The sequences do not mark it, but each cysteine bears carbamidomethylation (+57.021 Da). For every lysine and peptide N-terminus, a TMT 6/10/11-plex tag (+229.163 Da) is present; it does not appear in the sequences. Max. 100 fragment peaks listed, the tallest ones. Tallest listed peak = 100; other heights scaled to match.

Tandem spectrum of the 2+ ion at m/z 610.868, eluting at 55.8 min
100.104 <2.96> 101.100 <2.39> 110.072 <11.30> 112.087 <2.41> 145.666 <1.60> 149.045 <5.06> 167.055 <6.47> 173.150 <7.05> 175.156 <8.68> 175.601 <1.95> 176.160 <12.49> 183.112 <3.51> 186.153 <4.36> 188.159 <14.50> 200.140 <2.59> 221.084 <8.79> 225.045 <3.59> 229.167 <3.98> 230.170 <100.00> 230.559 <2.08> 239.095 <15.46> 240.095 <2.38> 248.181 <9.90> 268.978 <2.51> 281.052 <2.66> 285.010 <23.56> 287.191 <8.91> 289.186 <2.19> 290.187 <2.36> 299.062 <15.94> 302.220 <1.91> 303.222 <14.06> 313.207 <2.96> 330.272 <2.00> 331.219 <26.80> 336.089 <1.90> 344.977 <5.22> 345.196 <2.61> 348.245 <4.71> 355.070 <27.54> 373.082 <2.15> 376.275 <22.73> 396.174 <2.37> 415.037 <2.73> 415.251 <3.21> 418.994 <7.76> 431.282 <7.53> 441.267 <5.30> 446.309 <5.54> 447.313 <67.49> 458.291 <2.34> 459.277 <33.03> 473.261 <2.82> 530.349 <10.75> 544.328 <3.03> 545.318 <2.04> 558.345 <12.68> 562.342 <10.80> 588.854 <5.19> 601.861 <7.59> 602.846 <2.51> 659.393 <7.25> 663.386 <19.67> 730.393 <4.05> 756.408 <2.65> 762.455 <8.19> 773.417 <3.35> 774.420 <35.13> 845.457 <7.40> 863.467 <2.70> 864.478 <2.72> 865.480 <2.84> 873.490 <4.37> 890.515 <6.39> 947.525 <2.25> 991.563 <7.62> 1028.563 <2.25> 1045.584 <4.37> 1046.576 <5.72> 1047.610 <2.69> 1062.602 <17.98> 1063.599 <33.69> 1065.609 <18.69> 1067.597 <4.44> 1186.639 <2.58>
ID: TQVTDAK, 0.99
Formula: C47[13C]8H95N11[15N]2O17
Theoretical neutral mass: 1219.7178 Da
Matched intensity: 51%
Bonds covered: 6 of 6
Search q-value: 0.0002
Precursor neutral mass: 1219.721 Da
Order not shown by the fragments: none
Identified fragments:
230.170 whole tag
303.222 a_1
331.219 b_1
376.275 y_1
431.282 a_2
441.267 b_2-H2O
447.313 y_2
459.277 b_2
530.349 a_3
544.328 y_3-H2O
545.318 y_3-NH3
558.345 b_3
562.342 y_3
601.861 p-H2O 2+
659.393 b_4
663.386 y_4
756.408 b_5-H2O
762.455 y_5
774.420 b_5
845.457 b_6
873.490 y_6-NH3
890.515 y_6

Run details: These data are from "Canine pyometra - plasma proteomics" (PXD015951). The sample was sourced from Canis lupus familiaris. Cleavage enzyme: trypsin. The instrument was Q Exactive Plus.